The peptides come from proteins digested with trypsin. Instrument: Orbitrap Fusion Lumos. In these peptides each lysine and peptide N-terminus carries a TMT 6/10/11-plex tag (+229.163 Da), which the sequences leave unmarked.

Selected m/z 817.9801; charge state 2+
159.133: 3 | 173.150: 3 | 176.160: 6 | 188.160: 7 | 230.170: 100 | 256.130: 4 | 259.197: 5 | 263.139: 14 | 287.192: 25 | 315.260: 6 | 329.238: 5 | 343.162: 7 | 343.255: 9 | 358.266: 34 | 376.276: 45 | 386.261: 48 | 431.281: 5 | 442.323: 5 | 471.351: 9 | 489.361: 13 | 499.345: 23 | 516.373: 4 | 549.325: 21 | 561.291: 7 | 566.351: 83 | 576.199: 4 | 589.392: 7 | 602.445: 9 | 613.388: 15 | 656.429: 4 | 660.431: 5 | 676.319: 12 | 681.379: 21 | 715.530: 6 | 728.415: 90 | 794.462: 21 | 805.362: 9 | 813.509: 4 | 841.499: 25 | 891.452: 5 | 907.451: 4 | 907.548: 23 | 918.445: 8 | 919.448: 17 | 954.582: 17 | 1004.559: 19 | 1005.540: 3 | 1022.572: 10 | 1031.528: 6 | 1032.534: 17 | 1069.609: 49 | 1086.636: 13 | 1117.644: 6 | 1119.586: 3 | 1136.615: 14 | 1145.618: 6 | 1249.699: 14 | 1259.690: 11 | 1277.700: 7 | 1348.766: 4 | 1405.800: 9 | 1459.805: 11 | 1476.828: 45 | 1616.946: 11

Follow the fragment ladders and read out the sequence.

Precursor neutral mass is 1633.946 Da (m/z 817.9801, charge state 2+).

y series (read from the C-terminus; start 19.018, water plus a proton):
y1 376.276: +357.258 = K(+229.16)
y2 566.351: +190.075 = W(+3.99)
y3 681.379: +115.028 = D
y4 794.462: +113.083 = L/I
y5 907.548: +113.086 = L/I
y6 1022.572: +115.024 = D
y7 1136.615: +114.043 = N
y8 1249.699: +113.084 = L/I
y9 1348.766: +99.067 = V
Taking the last y ion from MH+ leaves 286.19 = G with the terminal +229.16

From a start of one proton (1.007), the b ions read from the N-terminal end:
b1 287.192: +286.185 = G with the terminal +229.16
b2 386.261: +99.069 = V
b3 499.345: +113.084 = L/I
b4 613.388: +114.043 = N
b5 728.415: +115.027 = D
b6 841.499: +113.084 = L/I
b7 954.582: +113.083 = L/I
b8 1069.609: +115.027 = D
b9 1259.690: +190.081 = W(+3.99)
End of the b ladder to MH+ - H2O: 357.25 = K(+229.16)

Peptide: GVINDILDW[Trp->Kynurenin]K | calculated mass: 1633.945 Da. The mass differences alone cannot distinguish L from I.

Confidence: probable
What each peak is:
- 230.17: cleaved tag
- 728.42: b5
- 566.35: y2
- 1069.61: b8
- 386.26: b2
- 376.28: y1
- 358.27: a2
- 287.19: b1
- 841.50: b6
- 499.35: b3
- 907.55: y5
- 794.46: y4
- 681.38: y3
- 549.33: y2-NH3
- 1004.56: y6-H2O
- 954.58: b7
- 613.39: b4
- 1249.70: y8
- 1136.62: y7
- 1259.69: b9
- 1022.57: y6
- 471.35: a3
- 343.16: int IND
- 259.20: a1
- 813.51: a6
- 1348.77: y9
- 1119.59: y7-NH3
- 1005.54: y6-NH3